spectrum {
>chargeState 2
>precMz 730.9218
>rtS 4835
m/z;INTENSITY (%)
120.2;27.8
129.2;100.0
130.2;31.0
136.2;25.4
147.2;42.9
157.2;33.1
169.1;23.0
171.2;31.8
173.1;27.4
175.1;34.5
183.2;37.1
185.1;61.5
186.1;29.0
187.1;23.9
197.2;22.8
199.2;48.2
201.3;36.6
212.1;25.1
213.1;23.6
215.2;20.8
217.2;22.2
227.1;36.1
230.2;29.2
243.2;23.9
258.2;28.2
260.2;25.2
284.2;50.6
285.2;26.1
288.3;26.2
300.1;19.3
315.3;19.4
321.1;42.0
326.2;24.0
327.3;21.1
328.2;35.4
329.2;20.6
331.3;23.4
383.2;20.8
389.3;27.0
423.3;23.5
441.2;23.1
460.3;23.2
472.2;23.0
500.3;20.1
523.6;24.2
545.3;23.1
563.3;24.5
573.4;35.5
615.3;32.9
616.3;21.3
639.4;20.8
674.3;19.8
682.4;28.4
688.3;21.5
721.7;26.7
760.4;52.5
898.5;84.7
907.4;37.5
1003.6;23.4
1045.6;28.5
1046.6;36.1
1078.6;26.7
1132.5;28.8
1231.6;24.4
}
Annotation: 147.2 = y_1, 260.2 = y_2, 331.3 = y_3, 460.3 = y_4, 573.4 = y_5, 688.3 = y_6, 898.5 = y_8, 1045.6 = y_9, 1132.5 = y_10, 1231.6 = y_11, 230.2 = b_2, 329.2 = b_3, 563.3 = b_5, 129.2 = y_1-18, 243.2 = y_2-17, 212.1 = b_2-18, 545.3 = b_5-18, 120.2 = immonium F
Candidates, best first:
* KTVSFPIDIEALK [0.99]
Mods: none | Chemical formula: C68H113N15O20 | Calculated mass: 1459.8286 Da | Mass error: +0.3 ppm | Bond coverage: 10 of 12 | Residues the ladder does not order: K1-T2, P6-I7

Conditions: Organism: Salmonella phage SPN3US. Experimental condition: material: cells; medium: M9CA medium with glucose. Protease for the digest: trypsin. The experiment used Orbitrap Fusion Lumos as its mass spectrometer. Fragments were measured at unit resolution, so match them within 0.5 m/z.